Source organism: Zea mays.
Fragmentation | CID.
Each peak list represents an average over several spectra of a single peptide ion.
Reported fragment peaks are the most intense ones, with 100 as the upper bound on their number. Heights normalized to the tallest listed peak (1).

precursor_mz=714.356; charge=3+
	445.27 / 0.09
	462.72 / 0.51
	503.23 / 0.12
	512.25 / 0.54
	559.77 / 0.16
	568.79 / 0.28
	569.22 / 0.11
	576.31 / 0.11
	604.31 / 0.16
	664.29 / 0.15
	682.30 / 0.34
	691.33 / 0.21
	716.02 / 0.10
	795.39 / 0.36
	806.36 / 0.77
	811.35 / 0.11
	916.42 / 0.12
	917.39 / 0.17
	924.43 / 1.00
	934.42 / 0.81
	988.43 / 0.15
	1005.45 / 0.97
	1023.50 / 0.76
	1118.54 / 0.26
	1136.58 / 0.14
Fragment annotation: 445.27 (y4), 576.31 (y5 +M), 691.33 (y6 +D), 806.36 (y7 +D), 934.42 (y8 +Q), 1005.45 (y9 +A), 503.23 (y9^2), 1118.54 (y10 +L), 559.77 (y10^2), 569.22 (b6), 682.30 (b7 +I), 795.39 (b8 +L), 924.43 (b9 +E), 462.72 (b9^2), 1023.50 (b10 +V), 512.25 (b10^2), 1136.58 (b11 +L), 568.79 (b11^2), 604.31 (b12^2 +A), 917.39 (y8-NH3), 988.43 (y9-NH3), 664.29 (b7-H2O)
Peptide: AGHTDSILEVLAQDDMLNAK
Conf.: 99%
Could also be: none in contention
Molecular formula: C90H149N25O33S; Intensity explained: 96%; Bonds covered: 11 of 19; Residues the ladder does not order: A1-S6, L17-K20